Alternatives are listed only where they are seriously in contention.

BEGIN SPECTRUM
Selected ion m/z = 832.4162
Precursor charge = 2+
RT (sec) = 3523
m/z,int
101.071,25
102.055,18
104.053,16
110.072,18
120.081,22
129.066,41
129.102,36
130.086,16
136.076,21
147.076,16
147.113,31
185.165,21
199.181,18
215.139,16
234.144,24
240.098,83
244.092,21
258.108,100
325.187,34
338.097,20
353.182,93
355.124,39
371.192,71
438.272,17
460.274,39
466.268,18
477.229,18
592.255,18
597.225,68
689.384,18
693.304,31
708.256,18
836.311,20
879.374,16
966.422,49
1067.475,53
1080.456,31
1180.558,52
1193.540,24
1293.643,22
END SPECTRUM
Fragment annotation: 597.225 y6, 966.422 y9 +LQQ, 1067.475 y10 +T, 1180.558 y11 +L, 1293.643 y12 +I, 258.108 b2 +EQ, 371.192 b3 +L, 708.256 y7-NH3, 836.311 y8-NH3, 240.098 b2-H2O, 353.182 b3-H2O, 466.268 b4-H2O, 102.055 a1, 215.139 internal LT, 101.071 imm. Q, 110.072 imm. H
Peptide call: EQLILTLQQHASN(-nh3)GE 0.35; alternatively something else 0.65
Measured neutral mass: 1662.818 Da

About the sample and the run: Derived from Drosophila melanogaster. Peptides were produced with trypsin as the protease. Recorded with HCD fragmentation (instrument: Q Exactive).